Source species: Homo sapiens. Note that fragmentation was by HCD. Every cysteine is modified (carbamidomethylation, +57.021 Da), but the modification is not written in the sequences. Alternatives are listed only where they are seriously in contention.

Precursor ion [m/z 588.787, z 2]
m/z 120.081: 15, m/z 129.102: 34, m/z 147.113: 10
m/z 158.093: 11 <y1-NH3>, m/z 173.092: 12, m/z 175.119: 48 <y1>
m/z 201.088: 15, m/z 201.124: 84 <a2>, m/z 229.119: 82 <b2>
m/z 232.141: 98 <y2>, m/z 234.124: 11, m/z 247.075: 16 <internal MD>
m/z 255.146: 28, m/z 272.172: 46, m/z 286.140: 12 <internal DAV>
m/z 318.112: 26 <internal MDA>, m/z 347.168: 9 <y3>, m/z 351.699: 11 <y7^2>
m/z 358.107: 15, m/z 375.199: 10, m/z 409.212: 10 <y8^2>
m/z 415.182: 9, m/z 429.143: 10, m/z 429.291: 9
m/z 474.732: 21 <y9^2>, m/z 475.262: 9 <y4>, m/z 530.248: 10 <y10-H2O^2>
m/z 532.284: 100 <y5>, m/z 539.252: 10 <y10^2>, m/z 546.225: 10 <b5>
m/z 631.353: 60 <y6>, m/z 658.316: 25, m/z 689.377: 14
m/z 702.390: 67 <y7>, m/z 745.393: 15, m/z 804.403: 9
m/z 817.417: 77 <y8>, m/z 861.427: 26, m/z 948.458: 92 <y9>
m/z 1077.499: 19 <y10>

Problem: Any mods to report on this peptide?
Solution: Modifications to report: none.

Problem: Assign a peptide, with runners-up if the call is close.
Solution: VEMDAVGKDGR 0.99